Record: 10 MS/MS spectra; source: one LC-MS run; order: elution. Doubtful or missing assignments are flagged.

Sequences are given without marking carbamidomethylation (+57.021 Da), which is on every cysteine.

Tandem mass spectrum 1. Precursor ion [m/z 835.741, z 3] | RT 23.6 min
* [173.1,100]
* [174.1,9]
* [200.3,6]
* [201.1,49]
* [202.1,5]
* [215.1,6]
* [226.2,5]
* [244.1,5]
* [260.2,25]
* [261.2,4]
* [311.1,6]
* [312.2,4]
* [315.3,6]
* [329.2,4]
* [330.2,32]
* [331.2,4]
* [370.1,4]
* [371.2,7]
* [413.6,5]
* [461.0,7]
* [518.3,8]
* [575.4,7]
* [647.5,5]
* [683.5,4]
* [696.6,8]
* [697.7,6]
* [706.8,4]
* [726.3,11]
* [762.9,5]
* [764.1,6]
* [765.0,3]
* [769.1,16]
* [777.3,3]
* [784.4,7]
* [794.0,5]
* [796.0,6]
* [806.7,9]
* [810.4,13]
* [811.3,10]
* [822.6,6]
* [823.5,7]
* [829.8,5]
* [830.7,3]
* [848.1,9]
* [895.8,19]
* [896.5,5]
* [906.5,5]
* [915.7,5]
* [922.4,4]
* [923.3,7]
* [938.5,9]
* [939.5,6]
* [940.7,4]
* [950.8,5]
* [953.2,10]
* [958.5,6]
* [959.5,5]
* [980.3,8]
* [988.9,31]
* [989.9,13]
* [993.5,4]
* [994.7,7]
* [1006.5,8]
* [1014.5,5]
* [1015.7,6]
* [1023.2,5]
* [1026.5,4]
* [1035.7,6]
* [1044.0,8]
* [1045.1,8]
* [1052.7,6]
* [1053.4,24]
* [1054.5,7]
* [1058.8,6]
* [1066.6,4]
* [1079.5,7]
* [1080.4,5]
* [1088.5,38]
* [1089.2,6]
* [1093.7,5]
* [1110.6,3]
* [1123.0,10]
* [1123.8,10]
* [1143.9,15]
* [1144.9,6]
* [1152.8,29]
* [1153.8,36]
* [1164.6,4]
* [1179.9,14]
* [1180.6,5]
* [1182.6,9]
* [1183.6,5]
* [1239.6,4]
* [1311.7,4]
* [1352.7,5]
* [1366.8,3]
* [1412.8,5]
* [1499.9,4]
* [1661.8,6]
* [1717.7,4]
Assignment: no peptide assigned

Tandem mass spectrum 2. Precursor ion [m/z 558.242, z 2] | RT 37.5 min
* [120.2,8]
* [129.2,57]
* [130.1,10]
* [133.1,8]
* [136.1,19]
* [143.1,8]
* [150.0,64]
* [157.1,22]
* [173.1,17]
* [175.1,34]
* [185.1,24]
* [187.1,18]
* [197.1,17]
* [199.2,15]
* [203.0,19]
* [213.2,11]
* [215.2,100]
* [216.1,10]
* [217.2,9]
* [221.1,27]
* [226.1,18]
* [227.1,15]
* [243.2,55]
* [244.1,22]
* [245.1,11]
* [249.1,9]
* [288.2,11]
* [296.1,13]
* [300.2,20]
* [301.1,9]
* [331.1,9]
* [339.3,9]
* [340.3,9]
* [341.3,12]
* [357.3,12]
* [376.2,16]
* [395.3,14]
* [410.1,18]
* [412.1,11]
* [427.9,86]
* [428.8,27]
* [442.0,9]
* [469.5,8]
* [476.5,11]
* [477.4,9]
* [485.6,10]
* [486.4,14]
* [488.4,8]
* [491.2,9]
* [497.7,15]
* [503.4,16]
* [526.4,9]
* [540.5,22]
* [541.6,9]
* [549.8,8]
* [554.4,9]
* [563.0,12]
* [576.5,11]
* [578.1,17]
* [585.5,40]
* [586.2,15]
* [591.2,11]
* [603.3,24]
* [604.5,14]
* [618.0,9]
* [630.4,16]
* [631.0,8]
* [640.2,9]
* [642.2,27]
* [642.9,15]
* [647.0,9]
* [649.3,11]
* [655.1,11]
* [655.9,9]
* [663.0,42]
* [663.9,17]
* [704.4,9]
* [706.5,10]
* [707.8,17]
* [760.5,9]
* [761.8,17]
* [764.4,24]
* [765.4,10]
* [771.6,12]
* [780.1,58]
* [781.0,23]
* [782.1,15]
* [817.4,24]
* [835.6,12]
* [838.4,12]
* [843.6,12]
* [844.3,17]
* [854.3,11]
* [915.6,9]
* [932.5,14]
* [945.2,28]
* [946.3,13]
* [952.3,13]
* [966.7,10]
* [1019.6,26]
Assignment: no reliable match

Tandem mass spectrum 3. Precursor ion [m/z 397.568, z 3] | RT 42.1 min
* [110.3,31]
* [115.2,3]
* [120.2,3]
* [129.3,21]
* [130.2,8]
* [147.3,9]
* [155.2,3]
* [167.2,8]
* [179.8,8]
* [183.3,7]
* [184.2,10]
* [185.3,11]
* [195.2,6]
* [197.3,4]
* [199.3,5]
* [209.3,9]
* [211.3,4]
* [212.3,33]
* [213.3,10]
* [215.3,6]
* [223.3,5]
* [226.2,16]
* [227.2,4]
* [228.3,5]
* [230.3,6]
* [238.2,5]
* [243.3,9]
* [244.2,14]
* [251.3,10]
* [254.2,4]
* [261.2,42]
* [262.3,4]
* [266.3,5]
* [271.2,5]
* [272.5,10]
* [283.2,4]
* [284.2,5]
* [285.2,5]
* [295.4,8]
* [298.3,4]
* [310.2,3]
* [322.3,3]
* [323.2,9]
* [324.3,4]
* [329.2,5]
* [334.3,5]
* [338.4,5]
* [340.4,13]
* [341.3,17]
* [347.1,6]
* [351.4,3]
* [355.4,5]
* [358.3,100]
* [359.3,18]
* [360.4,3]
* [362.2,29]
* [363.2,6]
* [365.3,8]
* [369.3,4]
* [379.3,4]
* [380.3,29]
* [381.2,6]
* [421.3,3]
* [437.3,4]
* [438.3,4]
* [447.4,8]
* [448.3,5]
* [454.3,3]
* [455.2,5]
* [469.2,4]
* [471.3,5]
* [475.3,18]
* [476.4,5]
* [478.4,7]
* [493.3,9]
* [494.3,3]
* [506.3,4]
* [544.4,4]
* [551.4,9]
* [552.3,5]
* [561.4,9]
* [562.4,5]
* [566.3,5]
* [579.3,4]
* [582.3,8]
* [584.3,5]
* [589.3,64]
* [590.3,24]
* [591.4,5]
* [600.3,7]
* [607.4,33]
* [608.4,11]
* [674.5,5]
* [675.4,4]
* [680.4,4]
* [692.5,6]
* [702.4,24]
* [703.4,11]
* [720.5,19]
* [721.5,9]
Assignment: ELHINLIPNK
P(correct): 98%
Cleavages seen: 7 of 9
Ion assignments:
y(1)	147.3
y(2)	261.2
y(3)	358.3
y(4)	471.3
b(3)	380.3
b(4)	493.3
b(5)	607.4
b(6)	720.5
y(2)-NH3	244.2
b(3)-H2O	362.2
b(5)-H2O	589.3
b(2) or y(2)-H2O	243.3
imm H	110.3
y(3) 13C	359.3
b(3)-H2O 13C	363.2
b(3) 13C	381.2
b(4) 13C	494.3
b(5)-H2O 13C	590.3
b(5) 13C	608.4
b(6) 13C	721.5

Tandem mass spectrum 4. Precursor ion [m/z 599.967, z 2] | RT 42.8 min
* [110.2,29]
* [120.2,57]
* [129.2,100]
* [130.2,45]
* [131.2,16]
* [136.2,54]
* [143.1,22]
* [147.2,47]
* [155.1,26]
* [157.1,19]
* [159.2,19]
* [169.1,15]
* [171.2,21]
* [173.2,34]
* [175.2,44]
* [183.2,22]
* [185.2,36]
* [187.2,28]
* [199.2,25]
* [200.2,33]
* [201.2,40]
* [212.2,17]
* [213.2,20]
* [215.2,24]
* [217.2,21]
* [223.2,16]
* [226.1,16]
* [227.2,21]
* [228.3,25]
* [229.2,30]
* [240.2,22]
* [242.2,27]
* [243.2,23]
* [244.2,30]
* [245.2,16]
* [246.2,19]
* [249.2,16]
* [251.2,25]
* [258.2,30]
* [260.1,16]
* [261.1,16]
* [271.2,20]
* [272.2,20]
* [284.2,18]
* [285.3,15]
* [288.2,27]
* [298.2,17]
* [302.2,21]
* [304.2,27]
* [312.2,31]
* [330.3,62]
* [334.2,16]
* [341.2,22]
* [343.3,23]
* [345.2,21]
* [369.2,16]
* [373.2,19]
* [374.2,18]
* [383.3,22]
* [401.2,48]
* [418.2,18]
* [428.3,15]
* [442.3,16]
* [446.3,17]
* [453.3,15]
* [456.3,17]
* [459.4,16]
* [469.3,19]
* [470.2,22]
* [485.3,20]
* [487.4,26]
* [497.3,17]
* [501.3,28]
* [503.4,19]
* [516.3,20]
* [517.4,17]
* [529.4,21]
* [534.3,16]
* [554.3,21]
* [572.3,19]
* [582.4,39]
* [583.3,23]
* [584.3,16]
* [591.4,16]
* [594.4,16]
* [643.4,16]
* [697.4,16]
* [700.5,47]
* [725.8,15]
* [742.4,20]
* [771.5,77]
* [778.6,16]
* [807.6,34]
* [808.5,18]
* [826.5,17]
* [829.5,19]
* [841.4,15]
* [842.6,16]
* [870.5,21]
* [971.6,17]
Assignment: no confident match

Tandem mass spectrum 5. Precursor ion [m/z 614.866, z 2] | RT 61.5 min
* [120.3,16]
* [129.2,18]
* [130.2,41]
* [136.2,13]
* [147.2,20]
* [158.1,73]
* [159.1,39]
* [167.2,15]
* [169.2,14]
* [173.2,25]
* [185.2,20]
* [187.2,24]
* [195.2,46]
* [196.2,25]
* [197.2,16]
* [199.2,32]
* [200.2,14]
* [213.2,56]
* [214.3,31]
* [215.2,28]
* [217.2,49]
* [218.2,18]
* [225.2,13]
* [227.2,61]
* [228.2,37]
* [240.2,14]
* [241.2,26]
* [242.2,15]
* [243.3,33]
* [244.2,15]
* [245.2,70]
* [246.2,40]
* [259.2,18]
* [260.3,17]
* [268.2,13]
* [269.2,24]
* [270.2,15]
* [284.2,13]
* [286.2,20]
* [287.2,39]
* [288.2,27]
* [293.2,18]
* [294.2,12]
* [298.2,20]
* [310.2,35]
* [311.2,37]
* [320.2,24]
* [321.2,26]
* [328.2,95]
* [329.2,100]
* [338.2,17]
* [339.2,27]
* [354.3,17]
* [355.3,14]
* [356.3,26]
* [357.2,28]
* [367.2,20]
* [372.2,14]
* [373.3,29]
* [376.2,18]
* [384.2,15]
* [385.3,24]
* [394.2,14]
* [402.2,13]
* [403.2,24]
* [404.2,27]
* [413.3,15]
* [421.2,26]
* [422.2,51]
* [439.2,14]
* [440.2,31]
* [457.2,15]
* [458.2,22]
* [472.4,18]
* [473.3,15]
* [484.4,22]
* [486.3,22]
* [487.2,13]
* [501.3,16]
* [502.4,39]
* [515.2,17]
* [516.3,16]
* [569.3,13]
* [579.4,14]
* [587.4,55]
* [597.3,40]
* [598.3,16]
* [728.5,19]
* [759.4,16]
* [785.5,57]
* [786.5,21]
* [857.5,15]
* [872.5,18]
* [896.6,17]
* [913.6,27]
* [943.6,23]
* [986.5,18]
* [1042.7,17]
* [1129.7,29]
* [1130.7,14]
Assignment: no reliable match

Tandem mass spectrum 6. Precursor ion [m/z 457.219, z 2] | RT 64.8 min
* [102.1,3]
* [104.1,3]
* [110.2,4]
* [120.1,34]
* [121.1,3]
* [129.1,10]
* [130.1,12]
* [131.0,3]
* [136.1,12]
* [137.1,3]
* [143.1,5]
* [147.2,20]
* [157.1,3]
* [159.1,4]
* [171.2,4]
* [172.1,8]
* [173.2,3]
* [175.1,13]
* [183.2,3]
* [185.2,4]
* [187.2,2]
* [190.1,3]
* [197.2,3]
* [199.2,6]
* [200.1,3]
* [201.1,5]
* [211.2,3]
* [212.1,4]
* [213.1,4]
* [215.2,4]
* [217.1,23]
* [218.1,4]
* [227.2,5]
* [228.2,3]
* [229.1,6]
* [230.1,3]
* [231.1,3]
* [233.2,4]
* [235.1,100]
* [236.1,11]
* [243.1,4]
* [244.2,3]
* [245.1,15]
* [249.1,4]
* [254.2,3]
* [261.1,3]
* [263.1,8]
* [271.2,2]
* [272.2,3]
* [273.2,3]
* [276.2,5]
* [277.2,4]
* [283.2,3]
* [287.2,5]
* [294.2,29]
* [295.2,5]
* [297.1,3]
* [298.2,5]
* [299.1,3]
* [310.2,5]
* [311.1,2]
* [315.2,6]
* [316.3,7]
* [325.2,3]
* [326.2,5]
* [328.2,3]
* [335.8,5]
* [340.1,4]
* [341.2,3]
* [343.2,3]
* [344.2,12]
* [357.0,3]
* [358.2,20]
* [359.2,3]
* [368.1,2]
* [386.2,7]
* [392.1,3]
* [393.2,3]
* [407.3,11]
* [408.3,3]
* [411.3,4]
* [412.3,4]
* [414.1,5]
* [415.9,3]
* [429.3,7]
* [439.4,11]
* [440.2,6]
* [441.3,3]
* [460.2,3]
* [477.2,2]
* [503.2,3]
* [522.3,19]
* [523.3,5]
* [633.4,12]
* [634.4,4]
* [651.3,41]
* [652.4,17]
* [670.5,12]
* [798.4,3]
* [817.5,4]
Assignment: DFEDLFK
P(correct): 95%
Cleavages seen: 6 of 6
Ion assignments:
y(1)	147.2
y(2)	294.2
y(3)	407.3
y(4)	522.3
y(5)	651.3
y(6)	798.4
b(2)	263.1
b(3)	392.1
y(1)-H2O	129.1
y(1)-NH3	130.1
y(2)-H2O	276.2
y(5)-H2O	633.4
b(2)-H2O	245.1
a(2)	235.1
imm F	120.1
y(3) 13C	408.3
y(4) 13C	523.3
y(5)-H2O 13C	634.4
y(5) 13C	652.4

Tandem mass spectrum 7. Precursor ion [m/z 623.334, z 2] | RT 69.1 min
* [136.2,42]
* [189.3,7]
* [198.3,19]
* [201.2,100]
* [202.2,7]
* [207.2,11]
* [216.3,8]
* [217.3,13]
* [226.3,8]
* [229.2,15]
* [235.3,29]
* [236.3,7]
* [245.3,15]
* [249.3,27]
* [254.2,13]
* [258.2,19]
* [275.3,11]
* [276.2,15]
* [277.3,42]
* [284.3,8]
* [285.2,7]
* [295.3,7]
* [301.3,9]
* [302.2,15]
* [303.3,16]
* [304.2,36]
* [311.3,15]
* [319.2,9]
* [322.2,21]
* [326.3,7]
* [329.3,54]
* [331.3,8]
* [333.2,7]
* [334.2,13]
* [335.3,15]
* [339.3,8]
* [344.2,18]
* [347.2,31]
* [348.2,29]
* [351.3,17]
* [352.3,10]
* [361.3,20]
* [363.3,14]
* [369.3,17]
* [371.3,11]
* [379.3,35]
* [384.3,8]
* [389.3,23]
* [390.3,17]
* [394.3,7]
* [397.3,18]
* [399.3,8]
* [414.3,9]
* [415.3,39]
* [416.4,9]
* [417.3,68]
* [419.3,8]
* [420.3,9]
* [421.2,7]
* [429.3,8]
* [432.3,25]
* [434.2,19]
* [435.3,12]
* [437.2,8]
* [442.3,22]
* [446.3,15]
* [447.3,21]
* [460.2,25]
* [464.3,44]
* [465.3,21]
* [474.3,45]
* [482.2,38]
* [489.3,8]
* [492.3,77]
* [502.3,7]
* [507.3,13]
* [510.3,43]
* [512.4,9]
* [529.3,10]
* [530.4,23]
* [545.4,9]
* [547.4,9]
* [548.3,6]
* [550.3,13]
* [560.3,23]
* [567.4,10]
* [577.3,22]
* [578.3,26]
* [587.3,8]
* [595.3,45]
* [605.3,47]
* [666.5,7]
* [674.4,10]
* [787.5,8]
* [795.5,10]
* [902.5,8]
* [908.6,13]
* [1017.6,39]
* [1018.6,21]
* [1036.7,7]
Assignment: not identified

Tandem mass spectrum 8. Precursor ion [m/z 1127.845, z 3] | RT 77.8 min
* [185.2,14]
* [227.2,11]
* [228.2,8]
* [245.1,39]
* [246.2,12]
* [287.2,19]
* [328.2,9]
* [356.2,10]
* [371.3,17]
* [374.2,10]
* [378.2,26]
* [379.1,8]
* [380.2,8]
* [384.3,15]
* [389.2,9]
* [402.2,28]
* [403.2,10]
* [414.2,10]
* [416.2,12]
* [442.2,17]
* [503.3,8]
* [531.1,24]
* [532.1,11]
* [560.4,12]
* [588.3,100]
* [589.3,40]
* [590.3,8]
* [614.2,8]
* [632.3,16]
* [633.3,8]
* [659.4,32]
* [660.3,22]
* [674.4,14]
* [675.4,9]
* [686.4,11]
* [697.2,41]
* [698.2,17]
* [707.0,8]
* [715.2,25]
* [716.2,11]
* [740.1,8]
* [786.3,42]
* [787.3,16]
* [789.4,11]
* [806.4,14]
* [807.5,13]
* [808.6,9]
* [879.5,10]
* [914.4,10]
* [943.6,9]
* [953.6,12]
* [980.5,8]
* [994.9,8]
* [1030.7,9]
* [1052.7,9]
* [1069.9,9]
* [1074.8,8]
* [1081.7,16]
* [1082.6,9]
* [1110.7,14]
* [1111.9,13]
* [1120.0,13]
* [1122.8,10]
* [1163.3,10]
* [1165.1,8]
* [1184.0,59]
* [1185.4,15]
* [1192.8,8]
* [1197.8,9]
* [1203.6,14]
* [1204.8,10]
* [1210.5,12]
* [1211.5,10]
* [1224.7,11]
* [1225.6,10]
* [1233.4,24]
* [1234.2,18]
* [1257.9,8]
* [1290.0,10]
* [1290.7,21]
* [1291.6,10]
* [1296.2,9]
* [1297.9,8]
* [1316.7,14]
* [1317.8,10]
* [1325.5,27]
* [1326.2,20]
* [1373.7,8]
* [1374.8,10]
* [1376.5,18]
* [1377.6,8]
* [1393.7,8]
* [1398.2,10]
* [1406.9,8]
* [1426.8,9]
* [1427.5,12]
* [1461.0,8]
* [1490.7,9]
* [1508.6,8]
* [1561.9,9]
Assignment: no confident match

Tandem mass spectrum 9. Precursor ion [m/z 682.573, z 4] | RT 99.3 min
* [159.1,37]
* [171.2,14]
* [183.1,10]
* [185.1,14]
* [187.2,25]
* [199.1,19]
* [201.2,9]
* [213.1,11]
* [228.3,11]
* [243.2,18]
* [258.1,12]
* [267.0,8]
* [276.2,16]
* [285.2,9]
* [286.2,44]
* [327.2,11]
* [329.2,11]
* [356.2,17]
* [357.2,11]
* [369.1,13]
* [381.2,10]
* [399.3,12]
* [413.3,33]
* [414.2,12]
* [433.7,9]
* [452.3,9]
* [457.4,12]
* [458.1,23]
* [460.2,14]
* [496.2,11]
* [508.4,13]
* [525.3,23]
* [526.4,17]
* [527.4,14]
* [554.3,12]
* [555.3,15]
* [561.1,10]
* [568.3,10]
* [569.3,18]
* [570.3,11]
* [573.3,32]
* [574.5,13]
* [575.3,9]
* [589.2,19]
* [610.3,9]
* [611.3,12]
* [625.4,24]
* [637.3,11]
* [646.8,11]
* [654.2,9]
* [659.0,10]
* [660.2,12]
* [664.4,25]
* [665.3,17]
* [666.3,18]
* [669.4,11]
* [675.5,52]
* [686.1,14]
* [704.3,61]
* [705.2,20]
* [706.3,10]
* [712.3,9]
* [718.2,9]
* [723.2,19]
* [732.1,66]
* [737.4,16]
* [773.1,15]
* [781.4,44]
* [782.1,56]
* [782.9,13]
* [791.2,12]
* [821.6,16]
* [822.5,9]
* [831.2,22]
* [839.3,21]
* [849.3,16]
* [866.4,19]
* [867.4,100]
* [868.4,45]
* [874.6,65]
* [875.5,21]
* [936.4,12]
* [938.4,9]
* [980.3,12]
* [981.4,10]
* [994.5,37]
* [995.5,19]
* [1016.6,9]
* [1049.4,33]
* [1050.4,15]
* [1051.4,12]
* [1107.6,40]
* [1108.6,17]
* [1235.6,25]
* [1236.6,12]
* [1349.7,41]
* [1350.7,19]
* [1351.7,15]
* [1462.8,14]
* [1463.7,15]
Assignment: no peptide assigned

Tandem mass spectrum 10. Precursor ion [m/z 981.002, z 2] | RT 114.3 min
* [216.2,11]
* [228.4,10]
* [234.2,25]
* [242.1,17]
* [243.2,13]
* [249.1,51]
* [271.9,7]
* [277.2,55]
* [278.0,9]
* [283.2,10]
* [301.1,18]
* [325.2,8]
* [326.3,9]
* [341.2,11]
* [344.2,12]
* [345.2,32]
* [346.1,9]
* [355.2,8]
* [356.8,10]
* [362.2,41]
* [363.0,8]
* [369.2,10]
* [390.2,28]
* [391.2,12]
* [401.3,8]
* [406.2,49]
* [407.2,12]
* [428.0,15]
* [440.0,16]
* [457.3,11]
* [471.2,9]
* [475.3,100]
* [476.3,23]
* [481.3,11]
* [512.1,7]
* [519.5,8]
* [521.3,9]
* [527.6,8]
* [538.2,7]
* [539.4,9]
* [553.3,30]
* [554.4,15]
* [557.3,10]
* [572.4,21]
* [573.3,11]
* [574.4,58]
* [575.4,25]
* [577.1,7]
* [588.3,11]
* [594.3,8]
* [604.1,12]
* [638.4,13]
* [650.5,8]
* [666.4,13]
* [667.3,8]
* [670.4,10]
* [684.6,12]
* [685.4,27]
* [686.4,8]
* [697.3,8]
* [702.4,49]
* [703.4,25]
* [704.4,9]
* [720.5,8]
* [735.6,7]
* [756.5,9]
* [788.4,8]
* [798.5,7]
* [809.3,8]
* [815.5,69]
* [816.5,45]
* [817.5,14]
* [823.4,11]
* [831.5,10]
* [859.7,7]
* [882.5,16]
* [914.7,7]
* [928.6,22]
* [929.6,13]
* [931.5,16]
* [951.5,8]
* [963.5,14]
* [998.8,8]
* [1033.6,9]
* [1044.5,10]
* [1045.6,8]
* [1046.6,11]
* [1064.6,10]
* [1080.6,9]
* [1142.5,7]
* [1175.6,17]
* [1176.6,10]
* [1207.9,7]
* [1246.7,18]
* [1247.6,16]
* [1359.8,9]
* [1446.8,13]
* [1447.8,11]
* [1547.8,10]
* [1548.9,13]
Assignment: TAQLTSLAMLMLDSFYR
P(correct): 85%
Cleavages seen: 9 of 16
Ion assignments:
y(4)	572.4
y(7)	931.5
y(8)	1044.5
y(9)	1175.6
y(10)	1246.7
y(11)	1359.8
y(12)	1446.8
y(13)	1547.8
b(3)	301.1
b(3)-H2O	283.2
a(6)	574.4
y(8) 13C	1045.6
y(9) 13C	1176.6
y(10) 13C	1247.6
y(12) 13C	1447.8

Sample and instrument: The sample is from Homo sapiens. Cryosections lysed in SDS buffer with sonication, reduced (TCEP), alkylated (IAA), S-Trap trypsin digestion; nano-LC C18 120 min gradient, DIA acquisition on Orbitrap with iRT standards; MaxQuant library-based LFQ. Sample conditions: material: skeletal muscle biopsy; clinical group: healthy (no neuromuscular disorder); extract: whole tissue protein lysate, tryptic digest. The protease used was trypsin. Peptides were fragmented with HCD and the spectra were recorded on Orbitrap Fusion Lumos. Fragment masses are of low resolution, good to about 0.5 m/z.